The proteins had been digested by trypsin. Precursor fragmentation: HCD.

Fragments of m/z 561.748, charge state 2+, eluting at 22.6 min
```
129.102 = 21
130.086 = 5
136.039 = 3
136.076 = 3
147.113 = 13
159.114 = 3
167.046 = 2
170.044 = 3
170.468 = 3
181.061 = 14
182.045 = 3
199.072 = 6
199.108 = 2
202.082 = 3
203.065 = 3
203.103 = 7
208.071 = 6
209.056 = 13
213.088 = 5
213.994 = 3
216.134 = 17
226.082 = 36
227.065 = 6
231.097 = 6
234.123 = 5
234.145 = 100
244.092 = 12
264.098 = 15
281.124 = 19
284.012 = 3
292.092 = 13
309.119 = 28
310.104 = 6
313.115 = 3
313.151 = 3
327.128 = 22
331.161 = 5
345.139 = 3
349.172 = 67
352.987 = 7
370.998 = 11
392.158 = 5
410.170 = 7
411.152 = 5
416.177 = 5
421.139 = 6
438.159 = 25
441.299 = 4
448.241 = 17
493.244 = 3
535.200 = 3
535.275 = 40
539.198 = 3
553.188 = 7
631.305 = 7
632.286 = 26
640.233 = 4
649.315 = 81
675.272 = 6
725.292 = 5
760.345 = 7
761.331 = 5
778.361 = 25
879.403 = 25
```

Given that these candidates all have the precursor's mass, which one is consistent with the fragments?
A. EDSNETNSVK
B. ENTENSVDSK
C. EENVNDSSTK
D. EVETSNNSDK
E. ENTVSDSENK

The answer is B. Totals of matched b and y ions: 1 for A, 10 for B, 1 for C, 2 for D and 5 for E.

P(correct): 0.99
Peak assignments: 129.102 y1-18 | 130.086 y1-17 | 147.113 y1 | 202.082 int. NS | 203.065 int. DS | 203.103 int. TE-28 | 213.088 int. TE-18 | 216.134 y2-18 | 226.082 b2-18 | 227.065 b2-17 | 231.097 int. TE | 234.145 y2 | 244.092 b2 | 327.128 b3-18 | 331.161 y3-18 | 345.139 b3 | 349.172 y3 | 416.177 int. NSVD | 448.241 y4 | 535.275 y5 | 631.305 y6-18 | 632.286 y6-17 | 649.315 y6 | 760.345 y7-18 | 761.331 y7-17 | 778.361 y7 | 879.403 y8